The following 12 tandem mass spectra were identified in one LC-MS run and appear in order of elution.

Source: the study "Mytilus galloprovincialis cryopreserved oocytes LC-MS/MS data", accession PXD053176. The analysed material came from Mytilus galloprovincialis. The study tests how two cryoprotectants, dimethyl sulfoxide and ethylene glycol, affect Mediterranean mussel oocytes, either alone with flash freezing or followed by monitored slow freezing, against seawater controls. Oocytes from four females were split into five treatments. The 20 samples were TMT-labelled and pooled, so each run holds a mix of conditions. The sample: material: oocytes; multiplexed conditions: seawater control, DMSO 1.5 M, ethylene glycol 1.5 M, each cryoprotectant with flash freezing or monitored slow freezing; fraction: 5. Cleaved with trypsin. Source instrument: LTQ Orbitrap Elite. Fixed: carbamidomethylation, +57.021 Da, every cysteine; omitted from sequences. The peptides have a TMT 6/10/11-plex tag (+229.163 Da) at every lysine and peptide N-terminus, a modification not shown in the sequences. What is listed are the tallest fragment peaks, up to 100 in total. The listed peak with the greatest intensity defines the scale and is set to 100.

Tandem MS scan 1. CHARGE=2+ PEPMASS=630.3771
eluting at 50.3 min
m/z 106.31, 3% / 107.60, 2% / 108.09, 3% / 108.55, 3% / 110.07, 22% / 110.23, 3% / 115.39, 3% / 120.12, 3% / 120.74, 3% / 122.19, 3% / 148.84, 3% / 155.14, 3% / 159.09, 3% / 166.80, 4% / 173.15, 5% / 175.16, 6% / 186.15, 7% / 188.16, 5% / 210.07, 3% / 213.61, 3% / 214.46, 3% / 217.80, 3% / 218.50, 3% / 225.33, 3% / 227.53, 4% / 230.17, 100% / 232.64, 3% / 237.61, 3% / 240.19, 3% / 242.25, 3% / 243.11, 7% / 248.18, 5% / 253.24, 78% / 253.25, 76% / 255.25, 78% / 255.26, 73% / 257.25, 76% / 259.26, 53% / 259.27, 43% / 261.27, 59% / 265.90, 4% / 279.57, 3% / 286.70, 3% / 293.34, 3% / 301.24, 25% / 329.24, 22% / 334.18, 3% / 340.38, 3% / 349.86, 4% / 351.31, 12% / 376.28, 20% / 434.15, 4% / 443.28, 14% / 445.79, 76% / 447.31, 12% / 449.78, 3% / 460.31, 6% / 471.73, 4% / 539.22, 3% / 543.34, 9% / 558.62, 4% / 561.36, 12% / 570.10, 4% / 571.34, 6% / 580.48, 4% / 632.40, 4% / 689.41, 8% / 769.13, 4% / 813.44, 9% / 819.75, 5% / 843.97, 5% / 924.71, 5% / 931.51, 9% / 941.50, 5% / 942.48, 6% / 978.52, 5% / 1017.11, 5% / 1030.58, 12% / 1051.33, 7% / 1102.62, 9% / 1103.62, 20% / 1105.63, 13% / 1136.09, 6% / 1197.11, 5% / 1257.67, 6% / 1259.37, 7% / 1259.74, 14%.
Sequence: VNQQNAK, 90%
PTMs: only the fixed ones; Error: -0.2 ppm
Fragment annotation:
376.28  y1
447.31  y2
561.36  y3
689.41  y4
931.51  y6
329.24  b1
443.28  b2
571.34  b3
813.44  b5
301.24  a1
543.34  a3
1259.74  p
230.17  intact tag

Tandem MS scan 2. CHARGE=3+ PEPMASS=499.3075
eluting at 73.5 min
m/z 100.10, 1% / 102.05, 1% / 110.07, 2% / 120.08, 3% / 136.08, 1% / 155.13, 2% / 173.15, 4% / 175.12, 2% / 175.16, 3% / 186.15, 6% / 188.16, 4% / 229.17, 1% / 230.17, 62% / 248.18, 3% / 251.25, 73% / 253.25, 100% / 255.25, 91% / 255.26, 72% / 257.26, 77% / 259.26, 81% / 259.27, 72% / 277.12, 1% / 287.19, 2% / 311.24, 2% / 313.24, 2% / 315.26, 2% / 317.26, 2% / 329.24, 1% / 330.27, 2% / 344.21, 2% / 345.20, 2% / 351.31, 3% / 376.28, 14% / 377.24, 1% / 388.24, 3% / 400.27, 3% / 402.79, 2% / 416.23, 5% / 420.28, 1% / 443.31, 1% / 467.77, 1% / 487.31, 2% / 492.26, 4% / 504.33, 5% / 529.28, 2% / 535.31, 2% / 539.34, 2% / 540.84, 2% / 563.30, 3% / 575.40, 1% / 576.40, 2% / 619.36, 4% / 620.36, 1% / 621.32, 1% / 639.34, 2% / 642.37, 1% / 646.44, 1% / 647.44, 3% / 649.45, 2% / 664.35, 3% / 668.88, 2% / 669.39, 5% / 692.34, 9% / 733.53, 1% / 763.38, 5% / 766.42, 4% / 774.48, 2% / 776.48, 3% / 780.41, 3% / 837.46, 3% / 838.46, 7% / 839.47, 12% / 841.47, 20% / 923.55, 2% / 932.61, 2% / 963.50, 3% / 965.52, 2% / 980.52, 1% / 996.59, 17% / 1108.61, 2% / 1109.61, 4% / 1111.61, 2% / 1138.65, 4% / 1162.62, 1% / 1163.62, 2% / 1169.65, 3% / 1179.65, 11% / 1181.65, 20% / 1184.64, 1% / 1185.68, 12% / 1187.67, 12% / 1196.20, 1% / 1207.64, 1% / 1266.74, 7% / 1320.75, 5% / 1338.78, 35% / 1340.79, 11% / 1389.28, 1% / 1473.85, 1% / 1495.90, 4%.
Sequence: GEFEAKK, 90%
PTMs: only the fixed ones; Error: -0.5 ppm
Fragment annotation:
376.28  y1
733.53  y2
402.79  y3^2+
540.84  y5^2+
287.19  b1
416.23  b2
563.30  b3
692.34  b4
763.38  b5
388.24  a2
535.31  a3
664.35  a4
1495.90  p
102.05  immonium E
120.08  immonium F
230.17  intact tag

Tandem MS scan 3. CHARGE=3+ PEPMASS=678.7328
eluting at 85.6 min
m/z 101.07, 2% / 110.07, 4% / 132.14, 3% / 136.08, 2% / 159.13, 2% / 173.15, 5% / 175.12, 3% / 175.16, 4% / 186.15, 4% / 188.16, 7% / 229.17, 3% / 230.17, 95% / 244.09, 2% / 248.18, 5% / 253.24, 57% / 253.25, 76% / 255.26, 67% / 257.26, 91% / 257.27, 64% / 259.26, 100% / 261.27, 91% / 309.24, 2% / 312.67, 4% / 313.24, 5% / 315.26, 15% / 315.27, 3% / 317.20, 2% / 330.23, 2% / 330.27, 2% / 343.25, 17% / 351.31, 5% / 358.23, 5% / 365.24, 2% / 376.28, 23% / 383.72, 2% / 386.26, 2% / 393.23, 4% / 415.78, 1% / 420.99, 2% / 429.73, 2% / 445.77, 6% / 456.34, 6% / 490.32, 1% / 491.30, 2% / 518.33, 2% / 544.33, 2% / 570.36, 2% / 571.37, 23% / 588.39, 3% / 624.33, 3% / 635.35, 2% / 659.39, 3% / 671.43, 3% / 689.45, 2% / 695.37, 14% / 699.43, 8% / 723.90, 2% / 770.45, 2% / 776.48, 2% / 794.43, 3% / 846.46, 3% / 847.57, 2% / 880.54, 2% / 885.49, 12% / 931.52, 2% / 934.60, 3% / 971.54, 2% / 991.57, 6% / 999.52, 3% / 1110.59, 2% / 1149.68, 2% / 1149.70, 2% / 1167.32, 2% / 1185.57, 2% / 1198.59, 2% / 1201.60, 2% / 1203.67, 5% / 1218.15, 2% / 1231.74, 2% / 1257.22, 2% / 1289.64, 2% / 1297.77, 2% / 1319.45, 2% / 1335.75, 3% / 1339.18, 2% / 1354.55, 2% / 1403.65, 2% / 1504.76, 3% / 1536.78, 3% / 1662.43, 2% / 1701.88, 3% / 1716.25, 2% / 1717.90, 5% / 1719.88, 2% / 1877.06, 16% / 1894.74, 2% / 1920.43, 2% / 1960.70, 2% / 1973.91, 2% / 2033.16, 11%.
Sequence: LLDQADNTSNKK, 90%
PTMs: only the fixed ones; Error: +2.0 ppm
Fragment annotation:
376.28  y1
847.57  y3
934.60  y4
518.33  y5^2+
1149.70  y6
1335.75  y8
846.46  y11^2+
343.25  b1
456.34  b2
571.37  b3
699.43  b4
770.45  b5
885.49  b6
999.52  b7
415.78  y3-NH3^2+
659.39  y8-H2O^2+
723.90  y9-NH3^2+
315.26  a1
671.43  a4
971.54  a7
101.07  immonium Q
230.17  intact tag

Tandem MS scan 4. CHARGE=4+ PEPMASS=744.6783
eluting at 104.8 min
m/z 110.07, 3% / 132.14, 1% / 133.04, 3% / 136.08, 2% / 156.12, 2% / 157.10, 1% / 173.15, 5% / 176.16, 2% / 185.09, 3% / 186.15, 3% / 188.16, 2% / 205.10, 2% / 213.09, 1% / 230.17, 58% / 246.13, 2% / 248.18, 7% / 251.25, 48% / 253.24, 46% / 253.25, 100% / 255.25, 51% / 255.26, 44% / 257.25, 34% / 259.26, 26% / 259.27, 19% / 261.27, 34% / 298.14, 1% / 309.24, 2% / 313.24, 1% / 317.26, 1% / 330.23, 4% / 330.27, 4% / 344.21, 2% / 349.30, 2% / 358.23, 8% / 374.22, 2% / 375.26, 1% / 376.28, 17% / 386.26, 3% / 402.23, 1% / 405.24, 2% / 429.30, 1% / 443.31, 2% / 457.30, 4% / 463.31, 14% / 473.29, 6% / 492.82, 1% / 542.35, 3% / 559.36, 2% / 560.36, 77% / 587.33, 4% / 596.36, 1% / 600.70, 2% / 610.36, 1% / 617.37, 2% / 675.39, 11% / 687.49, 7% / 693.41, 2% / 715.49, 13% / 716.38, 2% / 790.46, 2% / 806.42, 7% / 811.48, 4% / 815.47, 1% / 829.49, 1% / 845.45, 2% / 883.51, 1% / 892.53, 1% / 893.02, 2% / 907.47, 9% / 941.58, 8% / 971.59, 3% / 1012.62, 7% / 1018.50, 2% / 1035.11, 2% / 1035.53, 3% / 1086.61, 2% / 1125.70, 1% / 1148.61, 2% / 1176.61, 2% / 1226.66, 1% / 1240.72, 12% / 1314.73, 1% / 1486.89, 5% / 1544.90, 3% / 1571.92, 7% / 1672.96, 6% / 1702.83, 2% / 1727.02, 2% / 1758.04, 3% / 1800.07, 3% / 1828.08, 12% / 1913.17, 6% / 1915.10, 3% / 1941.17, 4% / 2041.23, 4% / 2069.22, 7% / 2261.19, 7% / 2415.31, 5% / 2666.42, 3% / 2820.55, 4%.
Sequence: QKPEAIDKETLQTMDPSK, 99%
PTMs: only the fixed ones; Error: +0.7 ppm
Fragment annotation:
376.28  y1
463.31  y2
560.36  y3
675.39  y4
806.42  y5
907.47  y6
1035.53  y7
1148.61  y8
2261.19  y16
358.23  b1
715.49  b2
941.58  b4
1012.62  b5
1125.70  b6
1240.72  b7
1727.02  b9
1828.08  b10
1941.17  b11
2069.22  b12
1035.11  b12^2+
542.35  y3-H2O
1018.50  y7-NH3
330.23  a1
687.49  a2
1800.07  a10
1913.17  a11
2041.23  a12
298.14  int. PEA
883.51  int. PEAIDK
230.17  intact tag

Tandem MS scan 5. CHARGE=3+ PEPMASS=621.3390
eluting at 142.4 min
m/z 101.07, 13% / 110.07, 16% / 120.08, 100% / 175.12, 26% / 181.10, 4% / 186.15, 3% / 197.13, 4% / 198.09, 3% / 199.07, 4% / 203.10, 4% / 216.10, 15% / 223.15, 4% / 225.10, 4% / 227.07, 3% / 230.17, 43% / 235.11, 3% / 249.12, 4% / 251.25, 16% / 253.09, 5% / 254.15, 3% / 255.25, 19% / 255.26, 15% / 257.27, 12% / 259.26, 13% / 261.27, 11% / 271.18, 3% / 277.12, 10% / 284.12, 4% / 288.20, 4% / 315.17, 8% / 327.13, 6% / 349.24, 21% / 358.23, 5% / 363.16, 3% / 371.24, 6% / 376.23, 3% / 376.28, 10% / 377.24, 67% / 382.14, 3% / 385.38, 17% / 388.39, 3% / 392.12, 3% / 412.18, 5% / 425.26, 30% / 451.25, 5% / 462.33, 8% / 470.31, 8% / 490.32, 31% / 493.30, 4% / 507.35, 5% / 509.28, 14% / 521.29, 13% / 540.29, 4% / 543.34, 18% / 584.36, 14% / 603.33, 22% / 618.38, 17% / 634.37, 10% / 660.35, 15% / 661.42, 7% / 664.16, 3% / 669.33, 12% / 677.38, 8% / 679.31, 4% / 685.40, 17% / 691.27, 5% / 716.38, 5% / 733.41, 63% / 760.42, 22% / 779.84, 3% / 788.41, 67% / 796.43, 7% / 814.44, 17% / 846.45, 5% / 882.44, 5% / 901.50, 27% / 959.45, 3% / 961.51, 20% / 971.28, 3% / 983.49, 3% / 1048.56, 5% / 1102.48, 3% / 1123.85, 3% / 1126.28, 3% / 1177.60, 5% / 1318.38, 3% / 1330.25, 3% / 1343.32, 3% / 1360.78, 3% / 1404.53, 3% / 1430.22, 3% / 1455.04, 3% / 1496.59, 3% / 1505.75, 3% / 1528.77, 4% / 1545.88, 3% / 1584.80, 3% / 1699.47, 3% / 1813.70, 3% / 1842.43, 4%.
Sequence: FPEGQIFESQVVPR, 99%
PTMs: only the fixed ones; Error: +0.8 ppm
Fragment annotation:
175.12  y1
371.24  y3
470.31  y4
685.40  y6
814.44  y7
961.51  y8
377.24  b1
603.33  b3
660.35  b4
788.41  b5
901.50  b6
1048.56  b7
1177.60  b8
796.43  y7-H2O
349.24  a1
760.42  a5
284.12  int. PEG
315.17  int. SQV
412.18  int. PEGQ
101.07  immonium Q
120.08  immonium F
230.17  intact tag

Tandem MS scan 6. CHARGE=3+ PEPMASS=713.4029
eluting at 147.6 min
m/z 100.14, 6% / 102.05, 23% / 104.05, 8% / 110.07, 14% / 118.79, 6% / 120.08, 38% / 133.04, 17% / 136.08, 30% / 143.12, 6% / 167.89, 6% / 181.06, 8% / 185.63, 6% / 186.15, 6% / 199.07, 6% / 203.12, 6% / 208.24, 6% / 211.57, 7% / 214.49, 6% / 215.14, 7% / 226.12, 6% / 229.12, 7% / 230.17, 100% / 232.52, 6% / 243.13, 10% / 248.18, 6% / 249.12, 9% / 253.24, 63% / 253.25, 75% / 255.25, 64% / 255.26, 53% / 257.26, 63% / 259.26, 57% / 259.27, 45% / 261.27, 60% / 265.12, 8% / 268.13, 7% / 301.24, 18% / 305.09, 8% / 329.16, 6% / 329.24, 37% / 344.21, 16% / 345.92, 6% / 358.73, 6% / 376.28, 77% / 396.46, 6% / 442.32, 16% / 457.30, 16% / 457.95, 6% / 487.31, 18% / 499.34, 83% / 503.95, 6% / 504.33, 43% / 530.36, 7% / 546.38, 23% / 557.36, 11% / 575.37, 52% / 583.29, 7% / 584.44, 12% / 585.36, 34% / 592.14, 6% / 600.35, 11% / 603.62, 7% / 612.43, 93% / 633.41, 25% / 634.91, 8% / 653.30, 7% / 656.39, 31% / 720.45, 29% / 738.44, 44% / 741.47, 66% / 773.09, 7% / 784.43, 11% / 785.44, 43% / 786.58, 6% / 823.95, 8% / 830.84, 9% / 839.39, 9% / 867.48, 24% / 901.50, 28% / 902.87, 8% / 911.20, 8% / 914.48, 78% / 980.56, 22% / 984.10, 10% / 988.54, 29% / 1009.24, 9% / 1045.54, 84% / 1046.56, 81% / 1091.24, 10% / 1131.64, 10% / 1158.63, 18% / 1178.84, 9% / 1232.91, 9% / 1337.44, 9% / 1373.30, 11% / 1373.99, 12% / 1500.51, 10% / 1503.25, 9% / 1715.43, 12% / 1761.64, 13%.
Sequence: VIGIECSGIIEYAQK, 99%
PTMs: only the fixed ones; Error: +0.5 ppm
Fragment annotation:
376.28  y1
504.33  y2
575.37  y3
738.44  y4
867.48  y5
980.56  y6
329.24  b1
442.32  b2
499.34  b3
612.43  b4
741.47  b5
901.50  b6
988.54  b7
1045.54  b8
1158.63  b9
487.31  y2-NH3
557.36  y3-H2O
301.24  a1
584.44  a4
305.09  int. CSG
102.05  immonium E
133.04  immonium C(cam)
136.08  immonium Y
230.17  intact tag
Likely also present: NIQAEEMVEFSSGLK/3 at m/z 714.05, with b2 457.30, y3 546.38, b3 585.36, y4 633.41, b4 656.39, y5 720.45, b5 785.44, b6 914.48

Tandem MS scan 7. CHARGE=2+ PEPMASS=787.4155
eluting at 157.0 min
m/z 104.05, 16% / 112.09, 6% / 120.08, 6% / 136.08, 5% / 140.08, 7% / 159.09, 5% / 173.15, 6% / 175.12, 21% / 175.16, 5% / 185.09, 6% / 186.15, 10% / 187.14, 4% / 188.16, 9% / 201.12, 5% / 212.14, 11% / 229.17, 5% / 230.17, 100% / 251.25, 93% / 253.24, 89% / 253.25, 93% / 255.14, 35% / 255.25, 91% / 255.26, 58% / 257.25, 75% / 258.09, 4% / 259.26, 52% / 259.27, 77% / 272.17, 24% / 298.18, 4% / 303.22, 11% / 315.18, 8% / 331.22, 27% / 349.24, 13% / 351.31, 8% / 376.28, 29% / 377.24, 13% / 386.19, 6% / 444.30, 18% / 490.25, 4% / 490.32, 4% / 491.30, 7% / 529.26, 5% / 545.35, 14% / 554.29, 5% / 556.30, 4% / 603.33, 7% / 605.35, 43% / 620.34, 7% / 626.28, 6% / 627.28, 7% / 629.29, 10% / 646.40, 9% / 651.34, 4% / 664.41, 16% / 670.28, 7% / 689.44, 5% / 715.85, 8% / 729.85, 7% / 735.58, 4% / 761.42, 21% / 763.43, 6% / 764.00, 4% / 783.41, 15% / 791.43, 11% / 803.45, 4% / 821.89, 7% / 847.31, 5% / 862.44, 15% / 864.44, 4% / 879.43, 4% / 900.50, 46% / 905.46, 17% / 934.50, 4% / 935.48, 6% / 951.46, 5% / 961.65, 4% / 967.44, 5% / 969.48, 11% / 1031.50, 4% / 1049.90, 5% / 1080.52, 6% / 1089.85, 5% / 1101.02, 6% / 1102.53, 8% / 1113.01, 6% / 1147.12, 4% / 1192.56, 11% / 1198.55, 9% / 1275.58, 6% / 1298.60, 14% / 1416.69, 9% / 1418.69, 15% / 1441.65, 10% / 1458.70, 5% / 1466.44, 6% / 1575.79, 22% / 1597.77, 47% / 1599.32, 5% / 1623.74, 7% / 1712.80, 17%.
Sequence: FLDWYEDK, 90%
PTMs: only the fixed ones; Error: -4.2 ppm
Fragment annotation:
376.28  y1
491.30  y2
620.34  y3
783.41  y4
969.48  y5
377.24  b1
490.32  b2
605.35  b3
791.43  b4
1198.55  b7
349.24  a1
763.43  a4
120.08  immonium F
136.08  immonium Y
159.09  immonium W
230.17  intact tag

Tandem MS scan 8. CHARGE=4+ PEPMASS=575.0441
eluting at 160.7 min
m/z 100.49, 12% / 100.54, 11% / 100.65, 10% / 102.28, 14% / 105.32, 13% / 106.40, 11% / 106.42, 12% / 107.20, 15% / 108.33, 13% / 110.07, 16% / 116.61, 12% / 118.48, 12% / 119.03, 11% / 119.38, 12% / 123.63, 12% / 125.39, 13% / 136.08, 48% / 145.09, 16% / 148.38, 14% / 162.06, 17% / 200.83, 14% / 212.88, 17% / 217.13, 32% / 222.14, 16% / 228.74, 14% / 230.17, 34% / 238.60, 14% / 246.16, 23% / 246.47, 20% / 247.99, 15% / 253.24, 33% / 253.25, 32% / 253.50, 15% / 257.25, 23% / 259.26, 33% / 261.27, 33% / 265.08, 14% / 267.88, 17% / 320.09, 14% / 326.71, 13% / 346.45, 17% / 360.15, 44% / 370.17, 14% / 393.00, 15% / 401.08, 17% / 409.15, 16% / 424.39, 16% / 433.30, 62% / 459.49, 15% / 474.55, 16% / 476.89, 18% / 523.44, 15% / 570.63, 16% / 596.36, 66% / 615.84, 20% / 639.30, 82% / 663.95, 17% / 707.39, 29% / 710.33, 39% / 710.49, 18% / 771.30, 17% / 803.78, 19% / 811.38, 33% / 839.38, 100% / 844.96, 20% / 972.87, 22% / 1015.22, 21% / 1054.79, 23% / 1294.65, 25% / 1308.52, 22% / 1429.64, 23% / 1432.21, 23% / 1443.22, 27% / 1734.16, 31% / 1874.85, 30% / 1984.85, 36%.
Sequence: MYDAEVIPFDYQYGK, 90%
PTMs: only the fixed ones; Error: -0.8 ppm
Fragment annotation:
433.30  y2
596.36  y3
639.30  b3
710.33  b4
839.38  b5
707.39  y4-NH3
811.38  a5
360.15  int. PFD
136.08  immonium Y
230.17  intact tag

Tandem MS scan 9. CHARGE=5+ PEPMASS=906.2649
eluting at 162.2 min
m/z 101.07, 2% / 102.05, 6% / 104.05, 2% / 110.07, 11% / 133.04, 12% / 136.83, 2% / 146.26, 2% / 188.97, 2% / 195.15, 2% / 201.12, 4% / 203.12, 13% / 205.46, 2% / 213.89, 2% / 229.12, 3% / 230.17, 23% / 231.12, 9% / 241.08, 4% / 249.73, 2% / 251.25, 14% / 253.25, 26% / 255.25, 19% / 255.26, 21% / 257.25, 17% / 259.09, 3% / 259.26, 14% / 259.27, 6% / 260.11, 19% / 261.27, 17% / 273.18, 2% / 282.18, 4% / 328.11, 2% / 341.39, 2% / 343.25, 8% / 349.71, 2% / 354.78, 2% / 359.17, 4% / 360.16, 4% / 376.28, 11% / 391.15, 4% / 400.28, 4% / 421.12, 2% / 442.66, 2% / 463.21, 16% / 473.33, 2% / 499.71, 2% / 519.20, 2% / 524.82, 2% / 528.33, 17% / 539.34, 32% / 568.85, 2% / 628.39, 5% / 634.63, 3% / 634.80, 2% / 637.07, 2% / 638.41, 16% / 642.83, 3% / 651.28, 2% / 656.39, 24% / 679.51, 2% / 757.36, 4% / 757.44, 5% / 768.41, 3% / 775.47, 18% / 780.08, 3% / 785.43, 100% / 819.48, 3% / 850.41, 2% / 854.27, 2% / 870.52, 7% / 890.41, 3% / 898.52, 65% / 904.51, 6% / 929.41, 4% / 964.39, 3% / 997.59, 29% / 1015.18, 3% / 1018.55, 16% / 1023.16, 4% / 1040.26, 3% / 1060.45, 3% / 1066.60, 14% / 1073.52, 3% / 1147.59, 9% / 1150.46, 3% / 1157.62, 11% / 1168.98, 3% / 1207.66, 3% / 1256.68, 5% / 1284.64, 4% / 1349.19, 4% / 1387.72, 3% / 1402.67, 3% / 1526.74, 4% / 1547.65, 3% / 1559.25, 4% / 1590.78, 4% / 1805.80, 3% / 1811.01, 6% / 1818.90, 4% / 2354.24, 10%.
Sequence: IGQQEIVCVMVEESGGLDKIEDLQNHENEHVYK, 99%
PTMs: only the fixed ones; Error: -3.3 ppm
Fragment annotation:
376.28  y1
539.34  y2
638.41  y3
775.47  y4
904.51  y5
1018.55  y6
1147.59  y7
1284.64  y8
642.83  y8^2+
1526.74  y10
2354.24  y15
343.25  b1
400.28  b2
528.33  b3
656.39  b4
785.43  b5
898.52  b6
997.59  b7
1157.62  b8
1256.68  b9
1387.72  b10
768.41  b5-NH3
628.39  a4
757.44  a5
870.52  a6
201.12  int. VE-CO
203.12  int. VM-CO
229.12  int. VE
231.12  int. VM
241.08  int. EE-H2O
259.09  int. EE
260.11  int. VC
359.17  int. VCV
360.16  int. MVE
391.15  int. CVM
101.07  immonium Q
102.05  immonium E
104.05  immonium M
110.07  immonium H
133.04  immonium C(cam)
230.17  intact tag

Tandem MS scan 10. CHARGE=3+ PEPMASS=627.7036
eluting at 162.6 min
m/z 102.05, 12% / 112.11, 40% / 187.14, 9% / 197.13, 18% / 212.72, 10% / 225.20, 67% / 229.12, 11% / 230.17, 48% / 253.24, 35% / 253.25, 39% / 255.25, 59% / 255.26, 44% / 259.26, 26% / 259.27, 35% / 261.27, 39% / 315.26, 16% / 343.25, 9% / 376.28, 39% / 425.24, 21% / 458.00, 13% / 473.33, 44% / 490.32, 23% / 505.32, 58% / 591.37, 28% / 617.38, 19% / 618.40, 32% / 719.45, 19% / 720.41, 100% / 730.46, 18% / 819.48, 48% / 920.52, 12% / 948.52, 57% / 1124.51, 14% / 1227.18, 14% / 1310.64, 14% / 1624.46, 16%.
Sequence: IFTEVEITTLEK, 99%
PTMs: only the fixed ones; Error: -1.2 ppm
Fragment annotation:
376.28  y1
505.32  y2
618.40  y3
719.45  y4
343.25  b1
490.32  b2
591.37  b3
720.41  b4
819.48  b5
948.52  b6
315.26  a1
920.52  a6
102.05  immonium E
230.17  intact tag

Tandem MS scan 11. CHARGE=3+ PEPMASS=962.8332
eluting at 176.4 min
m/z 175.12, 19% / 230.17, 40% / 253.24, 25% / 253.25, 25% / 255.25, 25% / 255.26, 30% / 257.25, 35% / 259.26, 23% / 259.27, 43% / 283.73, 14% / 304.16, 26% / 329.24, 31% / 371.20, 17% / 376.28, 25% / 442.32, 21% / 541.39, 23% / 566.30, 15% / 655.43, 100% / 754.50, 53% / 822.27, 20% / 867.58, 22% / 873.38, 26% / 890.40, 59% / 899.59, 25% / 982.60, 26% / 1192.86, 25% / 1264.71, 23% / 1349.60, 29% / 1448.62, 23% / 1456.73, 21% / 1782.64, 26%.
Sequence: VIVNVIDVNDNLPTFNPPNYDER, 99%
PTMs: only the fixed ones; Error: +0.5 ppm
Fragment annotation:
175.12  y1
304.16  y2
890.40  y7
1349.60  y11
329.24  b1
442.32  b2
541.39  b3
655.43  b4
754.50  b5
867.58  b6
982.60  b7
873.38  y7-NH3
230.17  intact tag

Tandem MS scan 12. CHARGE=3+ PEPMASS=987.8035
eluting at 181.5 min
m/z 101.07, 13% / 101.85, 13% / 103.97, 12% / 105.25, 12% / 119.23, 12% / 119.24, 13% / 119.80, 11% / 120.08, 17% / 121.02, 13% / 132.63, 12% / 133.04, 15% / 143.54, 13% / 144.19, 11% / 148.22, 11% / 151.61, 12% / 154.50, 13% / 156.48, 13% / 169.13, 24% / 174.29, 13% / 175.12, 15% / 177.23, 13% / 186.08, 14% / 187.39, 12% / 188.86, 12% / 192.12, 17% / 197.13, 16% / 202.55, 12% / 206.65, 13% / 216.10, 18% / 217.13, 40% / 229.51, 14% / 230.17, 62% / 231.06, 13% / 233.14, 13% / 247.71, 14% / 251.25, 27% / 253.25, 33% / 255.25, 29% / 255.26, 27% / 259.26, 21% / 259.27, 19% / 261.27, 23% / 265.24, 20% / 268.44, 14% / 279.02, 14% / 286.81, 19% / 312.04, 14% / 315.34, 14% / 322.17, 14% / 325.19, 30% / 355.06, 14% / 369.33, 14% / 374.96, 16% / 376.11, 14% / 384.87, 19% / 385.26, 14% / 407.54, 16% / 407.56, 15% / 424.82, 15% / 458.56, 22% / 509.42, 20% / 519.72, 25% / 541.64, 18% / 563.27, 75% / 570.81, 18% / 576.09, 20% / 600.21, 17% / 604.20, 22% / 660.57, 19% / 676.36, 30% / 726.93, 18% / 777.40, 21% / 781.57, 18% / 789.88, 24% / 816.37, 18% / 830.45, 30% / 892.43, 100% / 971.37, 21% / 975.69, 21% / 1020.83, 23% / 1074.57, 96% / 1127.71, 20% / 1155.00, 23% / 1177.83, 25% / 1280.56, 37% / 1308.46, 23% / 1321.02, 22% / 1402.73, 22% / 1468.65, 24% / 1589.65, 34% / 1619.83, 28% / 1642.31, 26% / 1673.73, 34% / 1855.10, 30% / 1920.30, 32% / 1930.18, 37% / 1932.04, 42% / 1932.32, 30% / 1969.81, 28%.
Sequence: MSDITDCLDTSQQYPFPVQMLSR, 90%
PTMs: only the fixed ones; Error: -1.2 ppm
Fragment annotation:
175.12  y1
830.45  y7
1074.57  y9
563.27  b3
676.36  b4
777.40  b5
892.43  b6
1280.56  b9
1468.65  b11
325.19  int. PVQ
101.07  immonium Q
120.08  immonium F
133.04  immonium C(cam)
230.17  intact tag